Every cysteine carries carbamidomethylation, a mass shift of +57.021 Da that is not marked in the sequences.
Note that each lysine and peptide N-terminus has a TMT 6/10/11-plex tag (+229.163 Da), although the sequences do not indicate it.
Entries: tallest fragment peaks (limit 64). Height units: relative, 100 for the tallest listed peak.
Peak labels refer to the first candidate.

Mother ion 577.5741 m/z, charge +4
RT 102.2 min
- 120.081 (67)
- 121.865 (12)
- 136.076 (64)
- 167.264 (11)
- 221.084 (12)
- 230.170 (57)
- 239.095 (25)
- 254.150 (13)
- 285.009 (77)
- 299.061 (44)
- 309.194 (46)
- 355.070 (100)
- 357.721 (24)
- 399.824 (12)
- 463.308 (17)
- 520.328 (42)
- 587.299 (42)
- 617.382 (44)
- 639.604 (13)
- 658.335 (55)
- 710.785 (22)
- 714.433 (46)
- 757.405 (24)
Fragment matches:
y2 +SK: 463.308
y3 +G: 520.328
y4 +P: 617.382
y4^2: 309.194
y5 +P: 714.433
y5^2: 357.721
b3 +ENN: 587.299
b4 +A: 658.335
b5 +V: 757.405
imm F: 120.081
imm Y: 136.076
intact tag: 230.170
Best match: ENNAVYAFLGLTAPPGSK
Certainty: 90%
Precursor mass error: -0.1 ppm; Matched intensity: 61%; Cleavages seen: 7 of 17; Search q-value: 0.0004; Source protein: Adapter Sh3bgrl (Sh3bgrl, Q9JJU8)

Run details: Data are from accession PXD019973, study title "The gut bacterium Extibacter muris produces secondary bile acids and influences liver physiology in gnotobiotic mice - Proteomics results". This one is from Mus musculus. The proteins had been digested by trypsin. MS used: Q Exactive HF.